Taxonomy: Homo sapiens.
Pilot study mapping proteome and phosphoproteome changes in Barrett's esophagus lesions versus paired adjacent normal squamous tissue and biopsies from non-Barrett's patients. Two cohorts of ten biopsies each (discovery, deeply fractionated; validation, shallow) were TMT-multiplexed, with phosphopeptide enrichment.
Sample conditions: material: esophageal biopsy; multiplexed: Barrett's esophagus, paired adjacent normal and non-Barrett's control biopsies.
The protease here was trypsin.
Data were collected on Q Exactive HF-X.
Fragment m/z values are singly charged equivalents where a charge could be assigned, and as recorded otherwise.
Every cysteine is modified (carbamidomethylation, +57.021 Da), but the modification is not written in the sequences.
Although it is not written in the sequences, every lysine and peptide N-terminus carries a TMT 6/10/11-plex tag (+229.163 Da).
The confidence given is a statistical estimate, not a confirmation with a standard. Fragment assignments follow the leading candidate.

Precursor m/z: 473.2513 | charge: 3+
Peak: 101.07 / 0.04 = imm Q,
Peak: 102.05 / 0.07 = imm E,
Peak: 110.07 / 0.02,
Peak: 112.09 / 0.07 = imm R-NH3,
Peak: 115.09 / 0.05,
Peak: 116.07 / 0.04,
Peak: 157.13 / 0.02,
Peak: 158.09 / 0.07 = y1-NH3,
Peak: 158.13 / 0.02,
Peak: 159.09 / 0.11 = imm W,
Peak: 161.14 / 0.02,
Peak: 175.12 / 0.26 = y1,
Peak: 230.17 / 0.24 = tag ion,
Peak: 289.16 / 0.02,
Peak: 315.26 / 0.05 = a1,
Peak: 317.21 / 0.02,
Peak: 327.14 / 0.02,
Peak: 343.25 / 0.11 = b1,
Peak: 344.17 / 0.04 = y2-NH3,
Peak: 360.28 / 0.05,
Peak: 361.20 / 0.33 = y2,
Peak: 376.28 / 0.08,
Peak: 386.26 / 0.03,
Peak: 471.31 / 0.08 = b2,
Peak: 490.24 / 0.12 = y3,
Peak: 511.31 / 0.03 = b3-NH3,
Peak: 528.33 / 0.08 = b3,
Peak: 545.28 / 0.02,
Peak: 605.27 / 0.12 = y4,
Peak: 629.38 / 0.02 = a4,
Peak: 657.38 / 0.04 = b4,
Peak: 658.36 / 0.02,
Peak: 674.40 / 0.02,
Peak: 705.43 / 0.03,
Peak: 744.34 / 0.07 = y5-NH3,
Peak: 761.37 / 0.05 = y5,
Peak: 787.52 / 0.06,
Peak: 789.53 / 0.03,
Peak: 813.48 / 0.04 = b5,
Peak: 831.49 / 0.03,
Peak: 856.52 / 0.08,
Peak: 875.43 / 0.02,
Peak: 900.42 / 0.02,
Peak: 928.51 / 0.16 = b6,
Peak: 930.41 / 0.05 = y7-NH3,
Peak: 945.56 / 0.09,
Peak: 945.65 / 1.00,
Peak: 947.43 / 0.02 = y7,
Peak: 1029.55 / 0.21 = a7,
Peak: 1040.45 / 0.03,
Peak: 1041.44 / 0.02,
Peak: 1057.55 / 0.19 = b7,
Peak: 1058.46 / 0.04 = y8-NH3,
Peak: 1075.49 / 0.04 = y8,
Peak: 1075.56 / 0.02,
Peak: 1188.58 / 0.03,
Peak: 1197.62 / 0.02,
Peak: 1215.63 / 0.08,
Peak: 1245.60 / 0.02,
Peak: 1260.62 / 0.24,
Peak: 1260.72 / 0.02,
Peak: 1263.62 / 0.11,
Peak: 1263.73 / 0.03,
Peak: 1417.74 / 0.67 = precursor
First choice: LQGERDEWR 0.99
Modifications: only the fixed ones | Molecular formula: C58[13C]4H97N18[15N]O19 | Theoretical neutral mass: 1416.7313 Da | Explained intensity: 58% | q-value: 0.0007 | Order taken from the database: none